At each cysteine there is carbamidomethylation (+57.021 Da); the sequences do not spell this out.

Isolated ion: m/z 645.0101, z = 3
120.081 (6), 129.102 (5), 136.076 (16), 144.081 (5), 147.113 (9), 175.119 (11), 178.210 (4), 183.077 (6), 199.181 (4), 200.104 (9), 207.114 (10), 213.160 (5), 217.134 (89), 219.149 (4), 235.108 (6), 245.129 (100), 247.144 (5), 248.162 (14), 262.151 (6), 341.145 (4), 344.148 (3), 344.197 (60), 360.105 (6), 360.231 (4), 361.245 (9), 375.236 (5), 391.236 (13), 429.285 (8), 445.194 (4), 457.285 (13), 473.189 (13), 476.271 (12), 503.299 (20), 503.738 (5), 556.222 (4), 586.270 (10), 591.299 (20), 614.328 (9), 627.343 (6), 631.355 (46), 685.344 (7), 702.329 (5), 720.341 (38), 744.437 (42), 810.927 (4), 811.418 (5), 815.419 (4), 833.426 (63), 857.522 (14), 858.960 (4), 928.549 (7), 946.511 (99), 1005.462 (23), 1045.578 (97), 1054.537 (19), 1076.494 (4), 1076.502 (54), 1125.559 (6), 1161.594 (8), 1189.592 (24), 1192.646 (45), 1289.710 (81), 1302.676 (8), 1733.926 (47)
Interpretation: AQLDREYEALLQQLSR
Estimated probability: 99%
Modified residues: none; Precursor error: +1.0 ppm; Bonds covered: 10 of 15
Peak annotations: 245.13 (y2-NH3) | 1076.50 (b9) | 1733.93 (y14) | 631.36 (y5) | 744.44 (y6) | 1189.59 (b10) | 1005.46 (b8) | 503.30 (y4) | 136.08 (Imm-Y) | 857.52 (y7) | 175.12 (y1) | 614.33 (y5-NH3) | 200.10 (b2) | 1161.59 (a10) | 1302.68 (b11) | 928.55 (y8) | 262.15 (y2) | 183.08 (b2-NH3) | 375.24 (y3) | 858.96 (y14-NH3 2+) | 810.93 (y13 2+)

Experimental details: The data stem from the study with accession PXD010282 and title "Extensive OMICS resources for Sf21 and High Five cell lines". Species in the dataset: Spodoptera frugiperda and Trichoplusia ni. Sample conditions: strain: High Five; material: cells; extract: tryptic peptides, high pH reversed-phase prefractionated; method: MaxQuant Andromeda peak list, HCD FTMS. Digest: trypsin. Charge deconvolution was applied to those fragments whose charge was readable.